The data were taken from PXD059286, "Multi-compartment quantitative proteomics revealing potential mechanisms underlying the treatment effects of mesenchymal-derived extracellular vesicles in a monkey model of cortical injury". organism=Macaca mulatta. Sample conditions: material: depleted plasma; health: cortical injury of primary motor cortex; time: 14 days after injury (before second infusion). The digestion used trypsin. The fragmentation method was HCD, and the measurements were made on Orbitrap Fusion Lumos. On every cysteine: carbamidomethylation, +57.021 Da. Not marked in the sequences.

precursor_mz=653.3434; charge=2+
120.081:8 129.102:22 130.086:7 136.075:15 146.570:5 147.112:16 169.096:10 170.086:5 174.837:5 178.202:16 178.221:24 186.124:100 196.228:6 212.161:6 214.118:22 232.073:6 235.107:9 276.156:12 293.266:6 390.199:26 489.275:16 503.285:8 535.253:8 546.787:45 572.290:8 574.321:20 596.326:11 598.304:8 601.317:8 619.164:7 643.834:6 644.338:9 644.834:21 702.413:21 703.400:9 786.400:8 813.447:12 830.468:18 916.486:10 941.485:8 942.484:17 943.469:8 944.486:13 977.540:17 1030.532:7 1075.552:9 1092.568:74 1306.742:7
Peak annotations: 186.124 a2, 1092.568 y9, 546.787 y9^2+, 390.199 y3, 214.118 b2, 129.102 y1-H2O, 644.834 parent-NH3^2+, 702.413 y6, 574.321 y5, 830.468 y7, 977.540 y8, 147.112 y1, 489.275 y8^2+, 276.156 y2, 813.447 y7-NH3, 596.326 y10^2+, 916.486 b8, 644.338 parent-H2O^2+, 503.285 y4, 120.081 imm(F), 1030.532 b9, 130.086 y1-NH3
ID: NVN(+0.98)FQKAINEK
Chance of being right: 0.99
Mods: deamidation on N3; Bond coverage: 10 of 10; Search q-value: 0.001; Order taken from the database: none